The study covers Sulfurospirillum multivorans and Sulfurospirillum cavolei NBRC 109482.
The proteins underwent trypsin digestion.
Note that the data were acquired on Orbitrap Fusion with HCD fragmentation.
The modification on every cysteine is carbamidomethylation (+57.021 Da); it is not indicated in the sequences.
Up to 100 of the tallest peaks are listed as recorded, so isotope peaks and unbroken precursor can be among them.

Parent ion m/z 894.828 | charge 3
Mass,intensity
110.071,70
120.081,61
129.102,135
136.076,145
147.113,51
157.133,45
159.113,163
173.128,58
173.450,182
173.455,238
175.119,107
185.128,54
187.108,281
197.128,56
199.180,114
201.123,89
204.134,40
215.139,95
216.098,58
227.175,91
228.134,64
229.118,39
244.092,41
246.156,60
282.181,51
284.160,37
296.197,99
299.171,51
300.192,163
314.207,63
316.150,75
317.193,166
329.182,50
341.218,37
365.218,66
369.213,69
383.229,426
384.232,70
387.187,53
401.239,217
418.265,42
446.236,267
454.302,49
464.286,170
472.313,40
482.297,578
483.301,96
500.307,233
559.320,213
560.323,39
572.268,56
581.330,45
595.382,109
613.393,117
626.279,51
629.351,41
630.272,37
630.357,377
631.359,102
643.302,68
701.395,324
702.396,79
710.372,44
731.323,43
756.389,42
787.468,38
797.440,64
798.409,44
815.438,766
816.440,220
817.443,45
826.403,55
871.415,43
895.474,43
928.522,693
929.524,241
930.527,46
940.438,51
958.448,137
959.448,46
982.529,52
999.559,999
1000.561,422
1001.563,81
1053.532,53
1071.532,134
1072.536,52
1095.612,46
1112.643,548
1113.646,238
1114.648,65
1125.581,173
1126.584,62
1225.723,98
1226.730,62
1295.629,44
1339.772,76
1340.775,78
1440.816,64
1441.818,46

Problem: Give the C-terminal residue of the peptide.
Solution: The residue is arginine (R).

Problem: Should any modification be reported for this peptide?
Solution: None.

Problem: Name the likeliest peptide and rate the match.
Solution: SVLTVISDIADQTNLLALNAAIEAAR (99%)

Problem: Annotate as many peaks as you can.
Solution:
157.133	IA-CO internal
159.113	a2
173.128	TV-CO internal
175.119	y1
185.128	IA internal
187.108	b2
197.128	LT-H2O internal
199.180	LL-CO internal
201.123	TV internal
215.139	LT internal
216.098	TN internal
227.175	LL internal
228.134	NL internal
229.118	DI internal
244.092	DQ internal
246.156	y2
282.181	b3-H2O
296.197	VLT-H2O internal
299.171	ALN internal
300.192	b3
314.207	VLT internal
316.150	ISD internal
317.193	y3
329.182	TNL internal
341.218	NLL internal
383.229	b4-H2O
384.232	b4-H2O iso1
387.187	SDIA internal
401.239	b4
446.236	y4
472.313	a5
482.297	b5-H2O
483.301	b5-H2O iso1
500.307	b5
559.320	y5
560.323	y5 iso1
595.382	b6-H2O
613.393	b6
630.357	y6
631.359	y6 iso1
701.395	y7
702.396	y7 iso1
797.440	b8-H2O
798.409	y8-NH3
982.529	y10-NH3
1095.612	y11-NH3
1112.643	y11
1113.646	y11 iso1
1114.648	y11 iso2
1225.723	y12
1226.730	y12 iso1
1339.772	y13
1340.775	y13 iso1
1440.816	y14
1441.818	y14 iso1

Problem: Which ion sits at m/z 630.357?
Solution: m/z 630.357 is assigned as y6, that is, the last 6 residues (AIEAAR), charge 1+.

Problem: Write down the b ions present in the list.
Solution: b2, b3, b4, b5 and b6.

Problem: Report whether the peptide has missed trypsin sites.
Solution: No, none.